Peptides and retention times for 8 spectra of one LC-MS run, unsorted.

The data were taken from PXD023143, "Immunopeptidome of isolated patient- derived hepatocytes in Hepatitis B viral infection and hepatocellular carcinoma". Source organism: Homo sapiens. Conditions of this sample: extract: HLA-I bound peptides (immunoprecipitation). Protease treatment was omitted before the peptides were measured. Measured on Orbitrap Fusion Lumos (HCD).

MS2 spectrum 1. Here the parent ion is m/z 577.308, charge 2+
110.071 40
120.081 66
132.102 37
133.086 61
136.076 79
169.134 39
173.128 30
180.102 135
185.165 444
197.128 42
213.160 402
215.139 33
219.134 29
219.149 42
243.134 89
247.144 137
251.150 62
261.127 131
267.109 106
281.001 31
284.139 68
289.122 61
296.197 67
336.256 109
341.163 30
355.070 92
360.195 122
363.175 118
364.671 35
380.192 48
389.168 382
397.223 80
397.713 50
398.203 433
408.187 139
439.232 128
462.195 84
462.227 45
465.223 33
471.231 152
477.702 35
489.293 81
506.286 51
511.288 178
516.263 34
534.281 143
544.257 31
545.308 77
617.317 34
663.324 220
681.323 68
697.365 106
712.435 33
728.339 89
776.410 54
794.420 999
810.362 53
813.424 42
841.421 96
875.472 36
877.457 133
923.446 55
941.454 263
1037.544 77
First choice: VLM(+15.99)PWIHEL
ID confidence: 99%
Peaks accounted for: 110.071 [imm(H)], 132.102 [y(1)+], 185.165 [a(2)+], 213.160 [b(2)+], 243.134 [y(2)-H2O+], 247.144 [y(4)-H2O++], 251.150 [internal IH], 261.127 [internal LM(+15.99)], 267.109 [internal HE], 284.139 [internal PW], 296.197 [b(3)-CH4SO+], 360.195 [b(3)+], 380.192 [y(3)-H2O+], 397.223 [internal PWI], 397.713 [y(6)++], 398.203 [y(3)+], 439.232 [y(7)-CH4SO++], 462.227 [y(7)-H2O++], 471.231 [y(7)++], 511.288 [y(4)+], 534.281 [internal PWIH], 544.257 [internal LM(+15.99)PW], 545.308 [precursor-CH4SO++], 663.324 [internal PWIHE], 697.365 [y(5)+], 776.410 [y(6)-H2O+], 794.420 [y(6)+], 877.457 [y(7)-CH4SO+], 923.446 [y(7)-H2O+], 941.454 [y(7)+]
Elution time: 76.2 minutes

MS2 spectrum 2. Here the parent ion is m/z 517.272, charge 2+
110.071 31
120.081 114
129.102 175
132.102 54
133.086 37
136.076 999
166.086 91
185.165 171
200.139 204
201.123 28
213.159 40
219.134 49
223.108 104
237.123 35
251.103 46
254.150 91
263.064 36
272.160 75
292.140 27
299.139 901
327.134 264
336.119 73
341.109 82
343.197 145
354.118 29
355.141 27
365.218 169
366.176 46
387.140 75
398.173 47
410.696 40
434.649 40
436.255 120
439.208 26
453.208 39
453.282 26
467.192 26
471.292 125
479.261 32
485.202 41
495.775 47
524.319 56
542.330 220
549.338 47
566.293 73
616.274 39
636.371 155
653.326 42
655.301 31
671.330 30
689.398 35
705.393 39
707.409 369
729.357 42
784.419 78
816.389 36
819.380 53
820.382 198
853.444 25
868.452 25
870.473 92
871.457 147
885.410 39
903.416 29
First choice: YYASIAKAF
ID confidence: 99%
Peaks accounted for: 120.081 [imm(F)], 136.076 [imm(Y)], 166.086 [y(1)+], 200.139 [internal AK], 201.123 [internal SI], 237.123 [y(2)+], 254.150 [internal ASI-H2O], 272.160 [internal ASI], 299.139 [a(2)+], 327.134 [b(2)+], 343.197 [internal ASIA], 365.218 [y(3)+], 398.173 [b(3)+], 436.255 [y(4)+], 467.192 [b(4)-H2O+], 485.202 [b(4)+], 549.338 [y(5)+], 636.371 [y(6)+], 689.398 [y(7)-H2O+], 707.409 [y(7)+], 853.444 [y(8)-NH3+], 868.452 [b(8)+], 870.473 [y(8)+]
Elution time: 62.4 minutes

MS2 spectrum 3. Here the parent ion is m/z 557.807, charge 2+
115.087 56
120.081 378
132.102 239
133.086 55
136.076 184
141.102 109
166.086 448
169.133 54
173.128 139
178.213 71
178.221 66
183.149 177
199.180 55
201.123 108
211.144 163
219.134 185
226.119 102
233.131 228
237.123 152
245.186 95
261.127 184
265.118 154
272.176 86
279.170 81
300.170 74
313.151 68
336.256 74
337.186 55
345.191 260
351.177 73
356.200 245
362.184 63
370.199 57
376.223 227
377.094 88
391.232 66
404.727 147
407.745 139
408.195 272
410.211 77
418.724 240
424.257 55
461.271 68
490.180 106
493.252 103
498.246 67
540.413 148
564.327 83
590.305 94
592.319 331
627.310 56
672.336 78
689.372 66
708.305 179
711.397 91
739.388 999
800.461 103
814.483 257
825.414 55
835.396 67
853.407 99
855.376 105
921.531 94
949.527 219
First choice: LQNHVFPLF
ID confidence: 99%
Peaks accounted for: 120.081 [imm(F)], 166.086 [y(1)+], 279.170 [y(2)+], 351.177 [internal NHV], 370.199 [b(6)++], 376.223 [y(3)+], 410.211 [b(7)-NH3++], 418.724 [b(7)++], 493.252 [b(4)+], 498.246 [internal NHVF], 564.327 [a(5)+], 592.319 [b(5)+], 711.397 [a(6)+], 739.388 [b(6)+], 921.531 [a(8)+], 949.527 [b(8)+]
Elution time: 83.7 minutes

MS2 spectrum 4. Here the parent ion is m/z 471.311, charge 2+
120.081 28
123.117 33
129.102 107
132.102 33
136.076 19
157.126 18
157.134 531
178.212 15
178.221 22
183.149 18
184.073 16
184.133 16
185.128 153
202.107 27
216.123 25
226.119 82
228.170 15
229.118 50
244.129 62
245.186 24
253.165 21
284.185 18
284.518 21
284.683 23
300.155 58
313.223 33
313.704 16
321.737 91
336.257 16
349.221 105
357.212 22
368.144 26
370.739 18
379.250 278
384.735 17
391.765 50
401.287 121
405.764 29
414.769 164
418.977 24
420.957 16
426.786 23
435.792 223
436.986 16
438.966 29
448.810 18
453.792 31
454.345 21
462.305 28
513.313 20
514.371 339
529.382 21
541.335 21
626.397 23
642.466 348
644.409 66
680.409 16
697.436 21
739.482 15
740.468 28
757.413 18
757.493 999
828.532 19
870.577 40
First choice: ALDKIRLI
ID confidence: 99%
Peaks accounted for: 132.102 [y(1)+], 157.134 [a(2)+], 185.128 [b(2)+], 229.118 [internal LD], 244.129 [internal DK], 245.186 [y(2)+], 300.155 [b(3)+], 313.223 [y(5)-NH3++], 321.737 [y(5)++], 349.221 [b(6)++], 357.212 [internal LDK], 370.739 [y(6)-NH3++], 379.250 [y(6)++], 401.287 [y(3)+], 405.764 [b(7)++], 426.786 [y(7)-H2O++], 435.792 [y(7)++], 462.305 [precursor-H2O++], 513.313 [internal DKIR], 514.371 [y(4)+], 541.335 [b(5)+], 642.466 [y(5)+], 680.409 [b(6)-NH3+], 697.436 [b(6)+], 739.482 [y(6)-H2O+], 740.468 [y(6)-NH3+], 757.493 [y(6)+], 870.577 [y(7)+]
Elution time: 68.4 minutes

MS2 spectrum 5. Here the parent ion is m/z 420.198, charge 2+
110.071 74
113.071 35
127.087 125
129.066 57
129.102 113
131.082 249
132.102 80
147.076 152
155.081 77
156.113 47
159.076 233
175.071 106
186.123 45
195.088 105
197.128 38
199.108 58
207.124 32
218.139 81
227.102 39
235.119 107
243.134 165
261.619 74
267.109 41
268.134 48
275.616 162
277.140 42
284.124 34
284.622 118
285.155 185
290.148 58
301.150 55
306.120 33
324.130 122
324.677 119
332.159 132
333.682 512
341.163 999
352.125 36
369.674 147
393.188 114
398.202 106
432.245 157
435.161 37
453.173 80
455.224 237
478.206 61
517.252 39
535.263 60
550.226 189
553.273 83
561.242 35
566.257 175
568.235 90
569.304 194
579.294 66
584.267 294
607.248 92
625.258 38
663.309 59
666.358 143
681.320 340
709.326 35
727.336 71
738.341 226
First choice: TGPEGHEL
ID confidence: 99%
Peaks accounted for: 110.071 [imm(H)], 127.087 [internal GP-CO], 131.082 [a(2)+], 132.102 [y(1)+], 155.081 [internal GP], 159.076 [b(2)+], 195.088 [internal GH], 199.108 [internal PE-CO], 227.102 [internal PE], 243.134 [y(2)-H2O+], 267.109 [internal HE], 284.124 [internal GPE], 306.120 [internal EGH-H2O], 324.130 [internal EGH], 332.159 [y(6)-H2O++], 341.163 [y(6)++], 369.674 [y(7)++], 398.202 [y(3)+], 453.173 [internal EGHE], 455.224 [y(4)+], 550.226 [internal PEGHE], 561.242 [b(6)-H2O+], 566.257 [y(5)-H2O+], 584.267 [y(5)+], 663.309 [y(6)-H2O+], 681.320 [y(6)+], 738.341 [y(7)+]
Likely also present: SSPHGKDL, charge 2, m/z 420.71; its peaks: 175.071 [b(2)+], 432.245 [y(4)+], 569.304 [y(5)+], 666.358 [y(6)+], 709.326 [b(7)+]
Elution time: 32.0 minutes

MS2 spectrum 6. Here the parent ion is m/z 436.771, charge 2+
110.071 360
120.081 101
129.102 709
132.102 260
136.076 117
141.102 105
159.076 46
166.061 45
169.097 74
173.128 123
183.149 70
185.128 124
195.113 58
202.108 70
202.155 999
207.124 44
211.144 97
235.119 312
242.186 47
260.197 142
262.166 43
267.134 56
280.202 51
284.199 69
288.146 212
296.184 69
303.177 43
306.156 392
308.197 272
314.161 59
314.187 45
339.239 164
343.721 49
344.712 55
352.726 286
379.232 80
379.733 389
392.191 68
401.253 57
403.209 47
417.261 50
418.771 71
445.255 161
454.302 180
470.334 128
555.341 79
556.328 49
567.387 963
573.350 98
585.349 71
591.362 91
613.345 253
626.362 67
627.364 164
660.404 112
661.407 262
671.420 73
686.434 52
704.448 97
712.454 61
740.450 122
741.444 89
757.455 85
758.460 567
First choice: APHPPLKI
ID confidence: 99%
Peaks accounted for: 110.071 [imm(H)], 132.102 [y(1)+], 141.102 [a(2)+], 169.097 [b(2)+], 202.108 [b(4)++], 242.186 [y(2)-H2O+], 260.197 [y(2)+], 284.199 [y(5)++], 288.146 [b(3)-H2O+], 306.156 [b(3)+], 308.197 [internal PPL], 339.239 [internal PLK], 352.726 [y(6)++], 401.253 [y(7)++], 403.209 [b(4)+], 445.255 [internal HPPL], 470.334 [y(4)+], 567.387 [y(5)+], 585.349 [a(6)+], 613.345 [b(6)+], 704.448 [y(6)+], 741.444 [b(7)+]
Elution time: 51.2 minutes

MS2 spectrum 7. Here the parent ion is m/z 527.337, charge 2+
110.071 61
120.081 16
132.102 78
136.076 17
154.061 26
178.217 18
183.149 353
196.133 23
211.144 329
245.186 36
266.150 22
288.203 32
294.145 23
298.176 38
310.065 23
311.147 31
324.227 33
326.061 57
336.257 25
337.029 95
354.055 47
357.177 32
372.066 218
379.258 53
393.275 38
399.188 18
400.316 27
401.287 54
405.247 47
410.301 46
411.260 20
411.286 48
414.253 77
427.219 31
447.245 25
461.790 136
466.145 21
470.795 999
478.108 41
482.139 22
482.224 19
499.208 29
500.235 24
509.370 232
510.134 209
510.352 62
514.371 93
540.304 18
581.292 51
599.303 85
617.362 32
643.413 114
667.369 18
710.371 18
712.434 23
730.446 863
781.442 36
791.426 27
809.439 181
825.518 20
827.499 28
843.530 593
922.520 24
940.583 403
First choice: IPLSEILRI
ID confidence: 99%
Peaks accounted for: 132.102 [y(1)+], 183.149 [a(2)+], 211.144 [b(2)+], 288.203 [y(2)+], 298.176 [internal PLS], 324.227 [b(3)+], 401.287 [y(3)+], 411.260 [b(4)+], 427.219 [internal PLSE], 461.790 [b(8)++], 470.795 [y(8)++], 514.371 [y(4)+], 540.304 [b(5)+], 643.413 [y(5)+], 712.434 [y(6)-H2O+], 730.446 [y(6)+], 825.518 [y(7)-H2O+], 843.530 [y(7)+], 940.583 [y(8)+]
Elution time: 87.7 minutes

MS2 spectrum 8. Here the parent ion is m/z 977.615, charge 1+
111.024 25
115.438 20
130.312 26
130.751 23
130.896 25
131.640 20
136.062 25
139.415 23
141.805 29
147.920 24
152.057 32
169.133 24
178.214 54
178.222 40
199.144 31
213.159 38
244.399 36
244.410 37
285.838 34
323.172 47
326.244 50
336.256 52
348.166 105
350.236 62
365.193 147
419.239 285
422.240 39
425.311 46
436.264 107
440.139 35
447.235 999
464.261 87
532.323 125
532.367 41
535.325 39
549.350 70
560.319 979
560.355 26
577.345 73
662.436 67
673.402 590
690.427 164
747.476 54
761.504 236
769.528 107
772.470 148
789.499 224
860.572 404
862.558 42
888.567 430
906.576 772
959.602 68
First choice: (-17.03)-QPRVLLVVA
ID confidence: 99%
Peaks accounted for: 199.144 [internal VV], 213.159 [internal VL], 326.244 [internal VLL], 365.193 [b(3)+], 425.311 [internal VLLV], 436.264 [a(4)+], 447.235 [b(4)-NH3+], 464.261 [b(4)+], 549.350 [a(5)+], 560.319 [b(5)-NH3+], 577.345 [b(5)+], 662.436 [a(6)+], 673.402 [b(6)-NH3+], 690.427 [b(6)+], 761.504 [a(7)+], 769.528 [y(7)+], 772.470 [b(7)-NH3+], 789.499 [b(7)+], 860.572 [a(8)+], 888.567 [b(8)+], 959.602 [precursor-H2O+]
Elution time: 86.3 minutes